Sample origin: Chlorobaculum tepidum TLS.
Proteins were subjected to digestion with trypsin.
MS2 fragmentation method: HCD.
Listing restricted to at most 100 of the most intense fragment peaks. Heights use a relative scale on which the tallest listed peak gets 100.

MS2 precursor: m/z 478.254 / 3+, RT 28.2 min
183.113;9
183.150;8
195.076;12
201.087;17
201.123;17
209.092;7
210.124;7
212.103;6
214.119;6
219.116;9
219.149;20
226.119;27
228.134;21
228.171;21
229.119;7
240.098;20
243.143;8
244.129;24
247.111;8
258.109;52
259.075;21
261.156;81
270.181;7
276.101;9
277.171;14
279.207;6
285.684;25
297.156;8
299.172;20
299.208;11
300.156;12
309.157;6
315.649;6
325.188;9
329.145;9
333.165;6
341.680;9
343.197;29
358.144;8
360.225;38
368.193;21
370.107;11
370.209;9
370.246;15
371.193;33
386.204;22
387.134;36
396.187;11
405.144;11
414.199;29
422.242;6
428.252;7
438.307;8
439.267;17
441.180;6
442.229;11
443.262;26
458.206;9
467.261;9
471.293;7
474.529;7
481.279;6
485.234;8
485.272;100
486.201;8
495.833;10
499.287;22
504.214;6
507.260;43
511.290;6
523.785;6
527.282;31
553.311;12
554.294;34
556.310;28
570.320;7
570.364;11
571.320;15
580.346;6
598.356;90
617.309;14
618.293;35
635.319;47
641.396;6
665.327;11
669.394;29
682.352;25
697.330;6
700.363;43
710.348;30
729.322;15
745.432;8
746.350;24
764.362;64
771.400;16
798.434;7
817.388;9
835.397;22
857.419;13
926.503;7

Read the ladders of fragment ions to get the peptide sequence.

Precursor at m/z 478.254 and 3+, hence neutral mass 1431.740 Da.

y series read C-terminus first; origin at water plus a proton (19.018):
y2 261.156: +242.138 = a gap that may be E + L/I, or K + N (this step gives no order)
y3 360.225: +99.069 = V
y4 507.260: +147.035 = M(+15.99)
y5 635.319: +128.059 = Q
y6 764.362: +129.043 = E
y7 835.397: +71.035 = A
From the end of the y ladder to the whole peptide (MH+): 597.35 = residues left unassigned

Series: b; read from: N-terminus; start: a proton (1.007):
b2 228.171: +227.164 = a gap that may be K + V (this step gives no order)
b3 299.208: +71.037 = A
b4 370.246: +71.038 = A
b5 485.272: +115.026 = D
b6 598.356: +113.084 = L/I
b7 669.394: +71.038 = A
b8 798.434: +129.040 = E
b9 926.503: +128.069 = Q

That gives <227.164>AADLAEQM[Oxidation]V<242.138>; these steps do not settle the rest. L is written for L/I.

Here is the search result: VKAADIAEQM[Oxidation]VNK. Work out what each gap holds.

VK weighs 227.163, for the gap of 227.164.
NK weighs 242.138, for the gap of 242.138.
Whole peptide: calculated 1431.739 Da, measured 1431.740.

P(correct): 99%
What each peak is: b(5) = 485.272; b(6) = 598.356; y(2) = 261.156; y(6) = 764.362; internal AAD = 258.109; y(5) = 635.319; y(4) = 507.260; y(6)-CH4SO = 700.363; y(3) = 360.225; internal EQM[Oxidation]-H2O = 387.134; y(5)-NH3 = 618.293; internal AADI = 371.193; y(3)-NH3 = 343.197; b(7) = 669.394; y(4)-CH4SO = 443.262; y(6)-H2O = 746.350; y(2)-NH3 = 244.129; y(7) = 835.397; internal KAAD = 386.204; b(2) = 228.171; y(7)-CH4SO = 771.400; y(5)-CH4SO = 571.320; b(4) = 370.246; internal ADI = 300.156; internal EQM[Oxidation] = 405.144; a(6) = 570.364; b(3) = 299.208; internal IAEQ = 442.229; internal AEQ = 329.145; b(5)-H2O = 467.261; y(7)-H2O = 817.388; y(2)-H2O = 243.143; b(8) = 798.434; b(9) = 926.503; internal EQM[Oxidation]V = 504.214; b(6)-H2O = 580.346; a(7) = 641.396